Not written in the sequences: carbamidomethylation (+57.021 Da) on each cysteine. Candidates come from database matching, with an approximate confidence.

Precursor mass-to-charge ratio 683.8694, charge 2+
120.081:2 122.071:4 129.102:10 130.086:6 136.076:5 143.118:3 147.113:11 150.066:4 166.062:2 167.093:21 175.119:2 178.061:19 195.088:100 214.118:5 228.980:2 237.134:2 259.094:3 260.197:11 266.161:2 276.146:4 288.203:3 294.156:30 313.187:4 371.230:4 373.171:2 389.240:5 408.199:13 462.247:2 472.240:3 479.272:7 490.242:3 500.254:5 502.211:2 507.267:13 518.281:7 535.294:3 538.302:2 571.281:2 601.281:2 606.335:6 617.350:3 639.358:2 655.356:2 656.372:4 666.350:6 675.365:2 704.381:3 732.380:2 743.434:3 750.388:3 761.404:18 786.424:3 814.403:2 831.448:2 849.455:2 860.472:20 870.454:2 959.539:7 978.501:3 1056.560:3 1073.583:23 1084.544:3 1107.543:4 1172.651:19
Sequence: GHVNVVGSVEELK
Confidence in the match: 99%
Also possible: -
PTMs: none
Formula: C59H99N17O20
Mass error: -0.7 ppm
Cleavages seen: 12 of 12
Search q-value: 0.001
Cleavage: one end was not made by the enzyme
Stretches of unproven order: none
Peak annotations: [(129.102, "y1-H2O"), (130.086, "y1-NH3"), (147.113, "y1"), (167.093, "a2"), (195.088, "b2"), (214.118, "internal VN"), (237.134, "internal HV"), (259.094, "internal EE"), (260.197, "y2"), (266.161, "a3"), (276.146, "b3-H2O"), (294.156, "b3"), (313.187, "internal VNV"), (371.230, "y3-H2O"), (373.171, "internal GSVE"), (389.240, "y3"), (408.199, "b4"), (479.272, "a5"), (490.242, "b5-NH3"), (507.267, "b5"), (518.281, "y4"), (606.335, "b6"), (617.350, "y5"), (655.356, "y12++"), (704.381, "y6"), (732.380, "b8-H2O"), (750.388, "b8"), (761.404, "y7"), (831.448, "b9-H2O"), (849.455, "b9"), (860.472, "y8"), (959.539, "y9"), (978.501, "b10"), (1056.560, "y10-NH3"), (1073.583, "y10"), (1107.543, "b11"), (1172.651, "y11")]

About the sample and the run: Recorded for this sample: organism: Metallosphaera javensis; material: whole cells; treatment: none (host monoculture). Digestion enzyme: trypsin. Fragmentation was carried out by HCD, with Orbitrap Exploris 480 as the instrument.